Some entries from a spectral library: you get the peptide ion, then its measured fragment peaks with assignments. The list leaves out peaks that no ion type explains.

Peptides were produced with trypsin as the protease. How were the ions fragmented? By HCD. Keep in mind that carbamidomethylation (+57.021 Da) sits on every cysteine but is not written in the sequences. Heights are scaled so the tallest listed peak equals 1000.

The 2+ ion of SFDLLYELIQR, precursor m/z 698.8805
821.459 ... 1000 = y6
350.135 ... 911 = b3
934.535 ... 550 = y7
207.113 ... 531 = a2
1162.648 ... 278 = y9
235.109 ... 226 = b2
658.395 ... 175 = y5
406.201 ... 124 = internal-LYE
411.230 ... 118 = y6++
463.219 ... 109 = b4
303.176 ... 101 = y2
Estimated confidence: 99%

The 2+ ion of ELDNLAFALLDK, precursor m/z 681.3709
215.140 ... 1000 = a2
777.453 ... 739 = y7
706.412 ... 450 = y6
147.113 ... 385 = y1
567.274 ... 366 = b5-H2O
488.307 ... 308 = y4
1119.603 ... 291 = y10
559.347 ... 214 = y5
340.150 ... 205 = b3-H2O
262.140 ... 197 = y2
375.225 ... 189 = y3
Estimated confidence: 99%

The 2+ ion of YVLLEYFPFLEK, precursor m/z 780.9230
235.144 ... 1000 = a2
263.139 ... 828 = b2
633.362 ... 809 = y5
1072.534 ... 391 = y8
376.222 ... 292 = b3
1298.695 ... 224 = y10
1185.622 ... 203 = y9
199.181 ... 195 = internal-LL-CO
487.257 ... 189 = internal-PFLE
943.490 ... 181 = y7
227.175 ... 168 = internal-LL
358.213 ... 152 = b3-H2O
245.130 ... 134 = b2-H2O
243.134 ... 126 = internal-LE
389.238 ... 82 = y3
215.139 ... 73 = internal-LE-CO
293.110 ... 64 = internal-EY
Estimated confidence: 99%